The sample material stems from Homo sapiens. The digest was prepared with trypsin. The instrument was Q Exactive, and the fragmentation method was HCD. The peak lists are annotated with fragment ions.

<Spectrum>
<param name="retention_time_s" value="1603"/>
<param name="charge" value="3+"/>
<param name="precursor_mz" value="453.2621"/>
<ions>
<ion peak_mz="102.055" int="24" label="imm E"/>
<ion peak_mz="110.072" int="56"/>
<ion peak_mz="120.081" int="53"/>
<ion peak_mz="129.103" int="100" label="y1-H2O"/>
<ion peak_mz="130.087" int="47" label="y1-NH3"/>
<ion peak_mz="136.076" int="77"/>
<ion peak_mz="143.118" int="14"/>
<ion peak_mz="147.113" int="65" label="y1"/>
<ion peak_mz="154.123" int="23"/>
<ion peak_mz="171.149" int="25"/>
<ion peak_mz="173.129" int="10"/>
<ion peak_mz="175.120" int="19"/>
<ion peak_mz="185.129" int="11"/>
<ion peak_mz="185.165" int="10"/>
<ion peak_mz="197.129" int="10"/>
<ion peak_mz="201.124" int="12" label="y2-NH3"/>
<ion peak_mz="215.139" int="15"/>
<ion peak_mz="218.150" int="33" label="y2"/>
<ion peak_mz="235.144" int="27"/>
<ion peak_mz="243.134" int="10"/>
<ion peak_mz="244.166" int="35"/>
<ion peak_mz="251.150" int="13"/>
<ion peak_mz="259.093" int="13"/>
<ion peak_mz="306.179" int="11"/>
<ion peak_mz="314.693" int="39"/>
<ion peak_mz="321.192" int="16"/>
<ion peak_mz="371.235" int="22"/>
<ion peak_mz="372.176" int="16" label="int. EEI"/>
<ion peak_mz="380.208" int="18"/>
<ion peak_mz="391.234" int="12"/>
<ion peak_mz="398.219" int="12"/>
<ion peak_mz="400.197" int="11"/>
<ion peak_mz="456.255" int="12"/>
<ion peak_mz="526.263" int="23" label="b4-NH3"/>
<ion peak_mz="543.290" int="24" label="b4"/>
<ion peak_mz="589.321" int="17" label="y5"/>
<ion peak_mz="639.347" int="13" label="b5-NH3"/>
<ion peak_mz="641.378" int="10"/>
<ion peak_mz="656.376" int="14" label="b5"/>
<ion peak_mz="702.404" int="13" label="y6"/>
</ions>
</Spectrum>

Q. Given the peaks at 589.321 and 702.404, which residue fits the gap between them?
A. The residue mass of leucine or isoleucine (L/I) is 113.084, which matches the gap of 113.083.

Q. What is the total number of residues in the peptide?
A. Length: 11 residues.

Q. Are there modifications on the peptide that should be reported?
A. None to report.

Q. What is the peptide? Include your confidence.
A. KREEILEEIAK
Reliability: firm

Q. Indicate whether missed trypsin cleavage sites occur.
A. No cut occurred after K1 and R2, so the count is 2.

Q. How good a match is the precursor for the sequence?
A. The calculated m/z comes out at 453.2610, for an error of +2.3 ppm.